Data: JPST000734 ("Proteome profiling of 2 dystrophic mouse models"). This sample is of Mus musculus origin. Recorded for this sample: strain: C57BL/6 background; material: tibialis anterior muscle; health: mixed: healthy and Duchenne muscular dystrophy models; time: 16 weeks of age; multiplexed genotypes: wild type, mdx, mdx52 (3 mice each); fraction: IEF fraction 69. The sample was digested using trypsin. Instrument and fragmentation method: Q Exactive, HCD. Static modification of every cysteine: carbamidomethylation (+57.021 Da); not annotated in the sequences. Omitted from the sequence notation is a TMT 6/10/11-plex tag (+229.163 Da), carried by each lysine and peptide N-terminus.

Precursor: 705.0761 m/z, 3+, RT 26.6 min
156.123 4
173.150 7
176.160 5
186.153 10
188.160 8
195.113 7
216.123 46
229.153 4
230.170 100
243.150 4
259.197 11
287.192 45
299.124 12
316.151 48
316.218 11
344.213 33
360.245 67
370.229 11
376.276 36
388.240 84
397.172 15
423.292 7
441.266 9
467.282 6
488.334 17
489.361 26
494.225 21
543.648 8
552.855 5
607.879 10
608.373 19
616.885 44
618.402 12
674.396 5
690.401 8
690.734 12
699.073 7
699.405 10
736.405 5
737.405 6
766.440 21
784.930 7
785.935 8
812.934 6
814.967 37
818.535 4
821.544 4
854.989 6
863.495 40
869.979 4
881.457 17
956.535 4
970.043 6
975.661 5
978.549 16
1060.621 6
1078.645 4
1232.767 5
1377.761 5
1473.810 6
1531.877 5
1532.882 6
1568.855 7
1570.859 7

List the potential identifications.
GTPPPSDQEKELK, probability 99%

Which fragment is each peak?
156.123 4 ?
173.150 7 ?
176.160 5 ?
186.153 10 ?
188.160 8 ?
195.113 7 internal PP
216.123 46 ?
229.153 4 ?
230.170 100 cleaved tag
243.150 4 ?
259.197 11 a1
287.192 45 b1
299.124 12 ?
316.151 48 ?
316.218 11 ?
344.213 33 ?
360.245 67 a2
370.229 11 b2-H2O
376.276 36 y1
388.240 84 b2
397.172 15 internal PPSD
423.292 7 ?
441.266 9 ?
467.282 6 b3-H2O
488.334 17 y4++
489.361 26 y2
494.225 21 internal PPPSD
543.648 8 y10+++
552.855 5 y5++
607.879 10 y6-H2O++
608.373 19 y6-NH3++
616.885 44 y6++
618.402 12 y3
674.396 5 y7++
690.401 8 ?
690.734 12 ?
699.073 7 precursor-H2O+++
699.405 10 precursor-NH3+++
736.405 5 ?
737.405 6 ?
766.440 21 ?
784.930 7 ?
785.935 8 ?
812.934 6 b11++
814.967 37 y10++
818.535 4 ?
821.544 4 ?
854.989 6 y11-NH3++
863.495 40 y11++
869.979 4 ?
881.457 17 b7
956.535 4 ?
970.043 6 ?
975.661 5 y4
978.549 16 ?
1060.621 6 ?
1078.645 4 ?
1232.767 5 y6
1377.761 5 ?
1473.810 6 ?
1531.877 5 y9
1532.882 6 y9 iso1
1568.855 7 ?
1570.859 7 ?